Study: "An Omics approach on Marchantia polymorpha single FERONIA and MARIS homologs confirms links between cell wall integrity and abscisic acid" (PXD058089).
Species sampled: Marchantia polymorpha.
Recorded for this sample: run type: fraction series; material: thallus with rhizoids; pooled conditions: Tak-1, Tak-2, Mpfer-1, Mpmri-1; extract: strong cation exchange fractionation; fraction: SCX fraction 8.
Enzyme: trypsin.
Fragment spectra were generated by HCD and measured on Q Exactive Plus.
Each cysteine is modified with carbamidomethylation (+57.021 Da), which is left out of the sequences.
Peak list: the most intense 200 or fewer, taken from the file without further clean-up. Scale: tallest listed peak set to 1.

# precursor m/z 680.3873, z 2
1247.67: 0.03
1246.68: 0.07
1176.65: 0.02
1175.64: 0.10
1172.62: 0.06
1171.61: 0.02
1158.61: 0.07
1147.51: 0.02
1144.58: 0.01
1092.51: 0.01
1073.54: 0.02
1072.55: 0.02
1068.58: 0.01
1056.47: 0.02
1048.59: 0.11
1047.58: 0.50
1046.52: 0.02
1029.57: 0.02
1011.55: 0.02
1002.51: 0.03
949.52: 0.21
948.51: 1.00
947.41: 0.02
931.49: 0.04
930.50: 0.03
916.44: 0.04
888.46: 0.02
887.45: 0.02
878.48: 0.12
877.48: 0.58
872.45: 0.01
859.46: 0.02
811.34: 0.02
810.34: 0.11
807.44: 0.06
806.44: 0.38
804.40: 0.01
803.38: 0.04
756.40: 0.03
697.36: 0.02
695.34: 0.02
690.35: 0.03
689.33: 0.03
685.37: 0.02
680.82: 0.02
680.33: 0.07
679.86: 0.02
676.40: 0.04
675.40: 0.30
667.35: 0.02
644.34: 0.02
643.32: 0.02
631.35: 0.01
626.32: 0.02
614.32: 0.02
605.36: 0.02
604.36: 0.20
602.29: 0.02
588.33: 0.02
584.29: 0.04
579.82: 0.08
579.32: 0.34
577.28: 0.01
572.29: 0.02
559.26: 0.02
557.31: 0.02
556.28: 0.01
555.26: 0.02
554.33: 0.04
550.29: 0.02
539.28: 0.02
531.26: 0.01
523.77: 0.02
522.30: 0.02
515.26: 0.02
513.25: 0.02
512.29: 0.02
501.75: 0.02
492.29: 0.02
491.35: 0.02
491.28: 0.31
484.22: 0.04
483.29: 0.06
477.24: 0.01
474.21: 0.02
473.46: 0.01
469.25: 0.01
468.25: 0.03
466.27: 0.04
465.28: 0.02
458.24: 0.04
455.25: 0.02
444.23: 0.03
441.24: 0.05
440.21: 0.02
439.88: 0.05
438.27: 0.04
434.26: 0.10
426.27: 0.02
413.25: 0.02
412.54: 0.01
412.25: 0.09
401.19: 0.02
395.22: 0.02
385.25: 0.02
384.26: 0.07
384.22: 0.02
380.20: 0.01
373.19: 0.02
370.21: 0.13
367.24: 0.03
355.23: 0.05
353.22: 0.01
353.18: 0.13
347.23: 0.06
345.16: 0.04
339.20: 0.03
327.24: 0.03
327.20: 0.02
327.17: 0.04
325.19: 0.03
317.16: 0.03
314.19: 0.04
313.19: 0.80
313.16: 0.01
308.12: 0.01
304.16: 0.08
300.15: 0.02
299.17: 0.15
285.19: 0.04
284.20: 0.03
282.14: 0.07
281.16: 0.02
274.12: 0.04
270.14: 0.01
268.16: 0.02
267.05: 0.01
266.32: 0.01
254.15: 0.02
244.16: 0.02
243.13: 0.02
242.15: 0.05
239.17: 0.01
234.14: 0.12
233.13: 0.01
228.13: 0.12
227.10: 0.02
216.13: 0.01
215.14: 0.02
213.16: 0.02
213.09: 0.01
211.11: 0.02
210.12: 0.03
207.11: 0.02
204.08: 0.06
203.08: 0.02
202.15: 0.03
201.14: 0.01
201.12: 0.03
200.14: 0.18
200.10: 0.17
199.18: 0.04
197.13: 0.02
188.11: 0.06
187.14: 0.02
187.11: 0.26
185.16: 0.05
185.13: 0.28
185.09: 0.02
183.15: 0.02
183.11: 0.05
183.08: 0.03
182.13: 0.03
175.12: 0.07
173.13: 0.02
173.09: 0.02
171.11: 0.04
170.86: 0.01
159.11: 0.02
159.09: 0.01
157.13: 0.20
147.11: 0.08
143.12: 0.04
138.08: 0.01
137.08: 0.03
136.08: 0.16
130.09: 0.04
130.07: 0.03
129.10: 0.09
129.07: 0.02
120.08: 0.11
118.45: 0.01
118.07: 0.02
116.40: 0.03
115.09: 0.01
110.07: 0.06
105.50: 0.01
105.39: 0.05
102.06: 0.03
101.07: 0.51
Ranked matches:
1. IAQVAAMALGSLSK | secure
Modifications: none; Mass error: +0.6 ppm; Explained intensity: 68%; Bonds covered: 13 of 13; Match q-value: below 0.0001
Peaks accounted for: imm(Q) at 101.07, y1-H2O at 129.10, y1-NH3 at 130.09, int. VA-CO at 143.12, y1 at 147.11, a2 at 157.13, int. VA at 171.11, int. SL-CO at 173.13, int. SL-H2O at 183.11, b2 at 185.13, int. AQ at 200.10, int. QV-CO at 200.14, int. SL at 201.12, int. QV-CO isotope at 201.14, int. AM at 203.08, y2-H2O at 216.13, int. QV at 228.13, y2 at 234.14, int. VAA at 242.15, int. AAM at 274.12, a3 at 285.19, int. AQV at 299.17, b3 at 313.19, b3 isotope at 314.19, int. AAMA at 345.16, y3 at 347.23, int. AQVA at 370.21, int. VAAM at 373.19, a4 at 384.26, b4-NH3 at 395.22, b4 at 412.25, y4 at 434.26, b5-H2O at 465.28, b5-NH3 at 466.27, b5 at 483.29, y5 at 491.28, y5 isotope at 492.29, b6 at 554.33, y12-H2O++ at 579.32, y12-H2O++ isotope at 579.82, y12++ at 588.33, y6 at 604.36, y6 isotope at 605.36, y7 at 675.40, y7 isotope at 676.40, b7 at 685.37, b8 at 756.40, y8 at 806.44, y8 isotope at 807.44, y9-H2O at 859.46, y9 at 877.48, y9 isotope at 878.48, y10-H2O at 930.50, y10-NH3 at 931.49, y10 at 948.51, y10 isotope at 949.52, y11-H2O at 1029.57, y11 at 1047.58, y11 isotope at 1048.59, y12-NH3 at 1158.61, y12 at 1175.64, y13 at 1246.68, y13 isotope at 1247.67